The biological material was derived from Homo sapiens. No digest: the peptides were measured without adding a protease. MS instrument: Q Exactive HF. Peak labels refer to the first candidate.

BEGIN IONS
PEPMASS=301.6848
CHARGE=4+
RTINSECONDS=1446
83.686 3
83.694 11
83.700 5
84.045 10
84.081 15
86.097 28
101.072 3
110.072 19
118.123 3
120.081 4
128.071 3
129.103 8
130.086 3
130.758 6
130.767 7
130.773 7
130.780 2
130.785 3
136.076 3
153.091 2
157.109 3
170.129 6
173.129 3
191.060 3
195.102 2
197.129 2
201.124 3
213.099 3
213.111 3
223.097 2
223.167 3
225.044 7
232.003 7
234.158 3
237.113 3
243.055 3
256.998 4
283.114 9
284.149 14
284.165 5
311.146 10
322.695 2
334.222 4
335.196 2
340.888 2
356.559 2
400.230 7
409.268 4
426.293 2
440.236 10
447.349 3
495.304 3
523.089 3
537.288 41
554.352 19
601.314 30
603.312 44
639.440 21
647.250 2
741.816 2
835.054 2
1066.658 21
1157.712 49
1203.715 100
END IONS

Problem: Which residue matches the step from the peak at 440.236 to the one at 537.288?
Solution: Difference 97.052, in line with proline (P) (residue mass 97.053).

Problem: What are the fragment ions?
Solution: 213.099 is y2 +GH, 440.236 is y4 +AR, 537.288 is y5 +P, 157.109 is b2++ +RR, 426.293 is b3 +I, 554.352 is b4 +Q, 334.222 is b5++ +L, 409.268 is b3-NH3, 1203.715 is parent, 84.045 is Imm-Q-NH3, 86.097 is Imm-L/I, 101.072 is Imm-Q, 110.072 is Imm-H

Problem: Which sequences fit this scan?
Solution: RRIQLPARGH (99%)